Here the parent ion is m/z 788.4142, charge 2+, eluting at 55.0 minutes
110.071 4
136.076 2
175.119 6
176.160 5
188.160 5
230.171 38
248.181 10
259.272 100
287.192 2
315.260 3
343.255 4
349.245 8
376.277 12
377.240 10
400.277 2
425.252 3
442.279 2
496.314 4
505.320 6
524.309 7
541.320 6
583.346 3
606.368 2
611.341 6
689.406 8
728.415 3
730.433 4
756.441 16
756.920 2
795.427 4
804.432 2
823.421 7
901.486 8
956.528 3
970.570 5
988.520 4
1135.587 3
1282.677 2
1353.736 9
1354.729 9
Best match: [+229.1629]-FFSPDM[+15.9949]TEK[+229.1629]
Probability correct: 0.99
Modifications: a TMT 6/10/11-plex tag on the N-terminus, oxidation on M6 and a TMT 6/10/11-plex tag on K9; Molecular formula: C66[13C]8H112N12[15N]2O21S; Precursor error: +5.2 ppm; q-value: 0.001; Species: Bacillus subtilis; Neutral mass: 1574.814 Da; Order not shown by the fragments: P4-D5
Assignments: intact tag (230.171), y1 (376.277), b1 (377.240), y4-CH4SO (689.406), a1 (349.245), y6-CH4SO (901.486), b2 (524.309), b5 (823.421), y2 (505.320), b3 (611.341), a2 (496.314), a5 (795.427), y7-CH4SO (988.520), y8-CH4SO (1135.587), a3 (583.346), y3 (606.368), y5-CH4SO (804.432)

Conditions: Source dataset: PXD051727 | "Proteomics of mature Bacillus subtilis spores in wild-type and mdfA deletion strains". Sample source (organism): Bacillus subtilis PY79. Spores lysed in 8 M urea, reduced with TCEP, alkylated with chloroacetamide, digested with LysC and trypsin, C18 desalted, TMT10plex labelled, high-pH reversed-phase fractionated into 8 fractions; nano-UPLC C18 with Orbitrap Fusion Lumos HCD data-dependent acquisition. Conditions of this sample: strain: PY79; material: mature spores; extract: high pH reversed-phase peptide fraction; fraction: 4. Cleavage enzyme: trypsin.